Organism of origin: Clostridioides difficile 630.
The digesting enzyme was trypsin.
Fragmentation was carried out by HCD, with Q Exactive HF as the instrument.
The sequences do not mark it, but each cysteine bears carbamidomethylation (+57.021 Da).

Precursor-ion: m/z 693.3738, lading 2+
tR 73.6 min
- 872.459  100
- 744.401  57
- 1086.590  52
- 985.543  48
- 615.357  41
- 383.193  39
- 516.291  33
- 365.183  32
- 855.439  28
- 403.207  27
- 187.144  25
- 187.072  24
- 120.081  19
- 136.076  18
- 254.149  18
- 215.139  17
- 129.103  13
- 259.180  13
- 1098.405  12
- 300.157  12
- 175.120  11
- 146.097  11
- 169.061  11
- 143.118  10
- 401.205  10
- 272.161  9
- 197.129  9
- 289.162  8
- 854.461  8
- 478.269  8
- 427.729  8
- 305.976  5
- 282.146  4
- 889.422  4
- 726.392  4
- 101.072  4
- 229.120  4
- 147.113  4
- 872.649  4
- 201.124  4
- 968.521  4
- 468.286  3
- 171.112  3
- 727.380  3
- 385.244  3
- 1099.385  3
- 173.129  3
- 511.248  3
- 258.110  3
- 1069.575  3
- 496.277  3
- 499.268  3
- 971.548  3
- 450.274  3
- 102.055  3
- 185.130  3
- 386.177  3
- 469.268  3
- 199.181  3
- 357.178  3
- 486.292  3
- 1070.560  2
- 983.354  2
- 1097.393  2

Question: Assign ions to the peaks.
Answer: imm Q (101.07), a1 (102.06), int GI-28 (143.12), b2-18 (169.06), int GI (171.11), y1 (175.12), b2 (187.07), int IT-28 (187.14), int IT-18 (197.13), int EV-28 (201.12), int IT (215.14), int EV (229.12), int QE (258.11), a3 (272.16), b3-18 (282.15), y2 (289.16), b3 (300.16), int QEV (357.18), b4-18 (383.19), int GITL (385.24), y3-17 (386.18), b4 (401.21), y3 (403.21), y7-18^2+ (427.73), b5-18 (496.28), y4-17 (499.27), y4 (516.29), y5 (615.36), y6-18 (726.39), y6-17 (727.38), y6 (744.40), y7-17 (855.44), y7 (872.46), y8-17 (968.52), y8 (985.54), y9 (1086.59)

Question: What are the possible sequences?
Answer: EGITLQEVLNNR, 0.99

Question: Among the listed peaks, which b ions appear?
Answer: b2, b3 and b4.

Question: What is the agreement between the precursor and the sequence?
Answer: We calculate m/z 693.3728, so the error is +1.4 ppm.